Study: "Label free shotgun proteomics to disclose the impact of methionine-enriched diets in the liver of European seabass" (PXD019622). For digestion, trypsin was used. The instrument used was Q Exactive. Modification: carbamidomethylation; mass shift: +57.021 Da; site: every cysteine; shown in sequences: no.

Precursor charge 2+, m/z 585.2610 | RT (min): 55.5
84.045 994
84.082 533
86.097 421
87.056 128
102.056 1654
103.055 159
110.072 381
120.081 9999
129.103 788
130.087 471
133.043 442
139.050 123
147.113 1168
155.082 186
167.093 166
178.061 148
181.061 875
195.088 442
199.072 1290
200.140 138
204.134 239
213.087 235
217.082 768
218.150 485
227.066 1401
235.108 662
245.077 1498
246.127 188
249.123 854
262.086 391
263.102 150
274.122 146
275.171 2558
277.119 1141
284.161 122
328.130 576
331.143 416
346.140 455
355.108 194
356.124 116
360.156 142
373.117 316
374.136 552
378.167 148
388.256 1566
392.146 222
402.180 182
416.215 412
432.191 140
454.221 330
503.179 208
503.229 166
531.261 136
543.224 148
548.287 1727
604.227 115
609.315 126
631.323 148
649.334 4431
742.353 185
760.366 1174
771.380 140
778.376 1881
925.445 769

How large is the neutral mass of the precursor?
Evaluating 2 × (m/z − 1.00728) gives 1168.507 Da.

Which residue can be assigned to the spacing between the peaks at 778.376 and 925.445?
The distance between the peaks is 147.069, which fits the residue mass of phenylalanine (F), 147.068.

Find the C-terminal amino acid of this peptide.
K, lysine.

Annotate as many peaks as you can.
y1 147.113, y2 218.150, y3 275.171, y4 388.256, y5 548.287, y6 649.334, y7 778.376, y8 925.445, b2 245.077, b3 392.146, y1-H2O 129.103, y1-NH3 130.087, y2-H2O 200.140, y5-NH3 531.261, y6-H2O 631.323, y7-H2O 760.366, y8-H2O^2+ 454.221, b2-H2O 227.066, b3-H2O 374.136, b4-H2O 503.179, b5-H2O 604.227, a1 102.056, a2 217.082, int(DF-CO) 235.108, int(CL-CO) 246.127, int(FE-CO) 249.123, int(TC) 262.086, int(DF) 263.102, int(CL) 274.122, int(FE) 277.119, int(CLG) 331.143, int(FET-H2O) 360.156, int(FET) 378.167, int(CLGA) 402.180, int(TCLG) 432.191, immonium E-H2O 84.045, immonium K-NH3 84.082, immonium L/I 86.097, immonium F 120.081, immonium C(cam) 133.043

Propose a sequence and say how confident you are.
  EDFETCLGAK - 99%

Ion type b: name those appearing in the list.
b2 and b3.

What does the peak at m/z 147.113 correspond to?
The ion y1 gives the peak at m/z 147.113; it corresponds to the last residue (K), charge 1+.

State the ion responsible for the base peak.
m/z 120.081, ion immonium F, the immonium ion of phenylalanine.